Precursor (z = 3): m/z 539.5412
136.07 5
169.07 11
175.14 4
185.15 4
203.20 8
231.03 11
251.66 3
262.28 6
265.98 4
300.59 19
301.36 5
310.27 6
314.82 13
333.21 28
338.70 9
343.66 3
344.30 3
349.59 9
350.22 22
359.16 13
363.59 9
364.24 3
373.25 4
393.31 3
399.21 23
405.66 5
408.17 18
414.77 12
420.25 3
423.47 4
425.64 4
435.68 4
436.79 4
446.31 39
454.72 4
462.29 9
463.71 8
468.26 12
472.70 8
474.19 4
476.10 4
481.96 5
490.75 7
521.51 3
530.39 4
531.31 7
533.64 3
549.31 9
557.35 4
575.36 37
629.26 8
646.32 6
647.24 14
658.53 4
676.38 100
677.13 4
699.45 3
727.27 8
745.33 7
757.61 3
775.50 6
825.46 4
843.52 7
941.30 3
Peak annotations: 175.14 y1 +R | 262.28 y2 +S | 333.21 y3 +A | 446.31 y4 +L | 575.36 y5 +E | 676.38 y6 +T | 338.70 y6²⁺ | 775.50 y7 +V | 436.79 y8²⁺ +P | 745.33 b5 | 941.30 b7 +PV | 557.35 y5-H2O | 647.24 b5-H3PO4 | 727.27 b5-H2O | 462.29 b7-H2O²⁺ | 472.70 b8-H3PO4²⁺ | 629.26 b11-H3PO4²⁺
Suggested sequence: SRS[+79.9663]S[+79.9663]S[+79.9663]PVTELASR (low) / S[+79.9663]RS[+79.9663]SS[+79.9663]PVTELASR (very low) / S[+79.9663]RSS[+79.9663]S[+79.9663]PVTELASR (very low)
Taxon: Homo sapiens
Neutral mass: 1615.602 Da

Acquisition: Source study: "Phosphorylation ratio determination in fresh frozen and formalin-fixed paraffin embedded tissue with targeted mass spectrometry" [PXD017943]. Origin (species): Homo sapiens. The sample: material: fresh frozen brain tissue; clinical group: glioblastoma multiforme. Acquisition was done on Orbitrap Fusion Lumos. Fragments were measured at unit resolution, so match them within 0.5 m/z.